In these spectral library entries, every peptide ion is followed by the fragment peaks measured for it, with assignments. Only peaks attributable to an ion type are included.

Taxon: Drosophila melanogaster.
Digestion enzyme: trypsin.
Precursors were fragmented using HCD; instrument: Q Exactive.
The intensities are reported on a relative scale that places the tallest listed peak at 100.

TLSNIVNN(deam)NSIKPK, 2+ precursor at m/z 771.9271
129.102 36 y1-H2O
147.113 14 y1
187.144 100 a2
200.139 10 internal NI-CO
202.082 49 internal SN
215.139 54 b2
226.155 16 y2-H2O
228.134 10 internal NI
244.165 56 y2
284.160 8 b3-H2O
297.155 8 internal LSN-H2O
302.170 9 b3
315.166 35 internal LSN
372.260 36 y3
398.202 22 b4-H2O
399.190 7 b4-NH3
416.214 20 b4
501.301 11 a5
511.292 7 b5-H2O
512.274 7 b5-NH3
529.298 17 b5
572.374 8 y5
686.419 28 y6
801.446 23 y7
898.466 9 y8-NH3
915.488 44 y8
997.534 8 y9-NH3
1014.556 55 y9
1127.640 8 y10
1328.721 15 y12
How sure: 95%

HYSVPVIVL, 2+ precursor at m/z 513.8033
110.072 79 imm H
132.102 33 y1
136.076 56 imm Y
197.129 25 internal VP
213.159 15 y2-H2O
231.170 62 y2
273.135 27 a2
292.645 35 b5²⁺
301.129 83 b2
370.150 22 b3-H2O
388.160 22 b3
469.219 68 b4-H2O
487.229 100 b4
665.337 32 b6-H2O
683.350 92 b6
796.427 32 b7
How sure: 99%

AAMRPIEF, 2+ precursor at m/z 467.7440
102.055 14 imm E
104.053 11 imm M
115.087 29 a2
120.081 100 imm F
143.081 14 b2
166.086 44 y1
175.090 6 internal AM-CO
183.149 11 internal PI-CO
203.085 8 internal AM
211.144 5 internal PI
264.141 5 b5²⁺
277.118 17 y2-H2O
430.222 14 b4
612.364 23 a6
640.359 13 b6
741.406 19 a7
769.401 18 b7
792.405 20 y6
863.441 7 y7
How sure: 99%

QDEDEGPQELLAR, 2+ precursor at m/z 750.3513
101.071 40 a1
102.055 25 imm E
175.119 66 y1
216.097 18 a2
226.082 34 b2-H2O
226.118 37 internal PQ
227.066 43 b2-NH3
244.092 40 b2
245.076 30 internal DE
246.155 35 y2
356.106 19 b3-NH3
359.238 27 y3
470.150 23 b4-H2O
471.134 18 b4-NH3
472.325 26 y4
601.368 20 y5
741.345 42 precursor-H2O²⁺
826.477 51 y7
883.498 100 y8
1012.543 32 y9
1127.578 23 y10
1256.613 16 y11
1257.605 21 y11 13C
How sure: 99%